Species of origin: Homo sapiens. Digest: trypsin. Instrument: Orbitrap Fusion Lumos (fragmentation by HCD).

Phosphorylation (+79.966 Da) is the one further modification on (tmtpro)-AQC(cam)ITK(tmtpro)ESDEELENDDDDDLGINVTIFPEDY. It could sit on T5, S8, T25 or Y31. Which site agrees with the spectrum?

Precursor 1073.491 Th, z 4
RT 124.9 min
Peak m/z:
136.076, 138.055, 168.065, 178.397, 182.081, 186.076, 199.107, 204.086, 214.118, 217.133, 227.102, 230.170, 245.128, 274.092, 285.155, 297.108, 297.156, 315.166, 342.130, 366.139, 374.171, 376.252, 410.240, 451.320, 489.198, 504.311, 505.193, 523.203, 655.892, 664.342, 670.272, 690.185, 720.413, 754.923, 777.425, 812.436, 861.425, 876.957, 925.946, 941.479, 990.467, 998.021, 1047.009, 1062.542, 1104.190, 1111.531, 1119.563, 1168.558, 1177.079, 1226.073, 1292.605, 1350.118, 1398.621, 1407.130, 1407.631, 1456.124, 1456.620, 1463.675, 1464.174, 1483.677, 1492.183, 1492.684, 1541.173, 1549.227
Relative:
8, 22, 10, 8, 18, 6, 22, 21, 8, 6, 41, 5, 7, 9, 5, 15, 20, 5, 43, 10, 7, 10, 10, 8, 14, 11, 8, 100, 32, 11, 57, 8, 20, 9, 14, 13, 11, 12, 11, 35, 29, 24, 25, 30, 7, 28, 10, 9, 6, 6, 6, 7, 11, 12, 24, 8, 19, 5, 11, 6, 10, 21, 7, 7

The modification is on S8: (tmtpro)-AQC(cam)ITK(tmtpro)ES(ph)DEELENDDDDDLGINVTIFPEDY. It is S8, and not T5, that fits b_6++ at 655.892 and b_7++ at 720.413. A modification at S8 accounts for b_11++ at 990.467, b_12++ at 1047.009 and b_13++ at 1111.531, whereas one at T25 does not. y_4 at 523.203, y_5 at 670.272 and b_11++ at 990.467 can be matched with the modification on S8, but not with it on Y31.

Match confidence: 0.95
Annotated peaks: [(136.076, "immonium Y"), (182.081, "y_1"), (199.107, "int. PE-CO"), (214.118, "int. NV"), (217.133, "int. FP-CO"), (227.102, "int. PE"), (245.128, "int. FP"), (285.155, "int. GIN"), (297.108, "y_2"), (297.156, "int. NVT-H2O"), (315.166, "int. NVT"), (342.130, "int. PED"), (374.171, "int. FPE"), (376.252, "b_1"), (489.198, "int. FPED"), (504.311, "b_2"), (505.193, "y_4-H2O"), (523.203, "y_4"), (655.892, "b_6++"), (664.342, "b_3"), (670.272, "y_5"), (720.413, "b_7++"), (754.923, "b_8-H3PO4++"), (777.425, "b_4"), (812.436, "b_9-H3PO4++"), (861.425, "b_9++"), (876.957, "b_10-H3PO4++"), (925.946, "b_10++"), (941.479, "b_11-H3PO4++"), (990.467, "b_11++"), (998.021, "b_12-H3PO4++"), (1047.009, "b_12++"), (1062.542, "b_13-H3PO4++"), (1111.531, "b_13++"), (1119.563, "b_14-H3PO4++"), (1168.558, "b_14++"), (1177.079, "b_15-H3PO4++"), (1226.073, "b_15++"), (1407.130, "b_19-H3PO4++"), (1407.631, "b_19-H3PO4++ isotope"), (1456.124, "b_19++"), (1456.620, "b_19++ isotope"), (1463.675, "b_20-H3PO4++"), (1464.174, "b_20-H3PO4++ isotope"), (1492.183, "b_21-H3PO4++"), (1492.684, "b_21-H3PO4++ isotope"), (1541.173, "b_21++")]